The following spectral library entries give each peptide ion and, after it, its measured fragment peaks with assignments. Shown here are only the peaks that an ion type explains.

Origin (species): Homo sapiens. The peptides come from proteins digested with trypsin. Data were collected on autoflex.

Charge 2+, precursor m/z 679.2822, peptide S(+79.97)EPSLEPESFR
<peaks>
1) (531.262 100) (y9^2)
2) (625.280 19) (b6-H3PO4)
3) (630.294 99) (prec-H3PO4^2)
4) (635.304 76) (y5)
5) (764.348 31) (y6)
6) (877.438 19) (y7)
7) (964.463 23) (y8)
8) (1061.519 13) (y9)
</peaks>
Estimated confidence: firm

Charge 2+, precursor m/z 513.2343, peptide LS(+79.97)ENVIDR
<peaks>
1) (290.142 12) (y2)
2) (403.227 70) (y3)
3) (464.249 81) (prec-H3PO4^2)
4) (502.299 49) (y4)
5) (525.267 12) (b5-H3PO4)
6) (616.339 100) (y5)
7) (745.375 44) (y6)
8) (814.398 79) (y7-H3PO4)
9) (912.380 32) (y7)
</peaks>
Estimated confidence: firm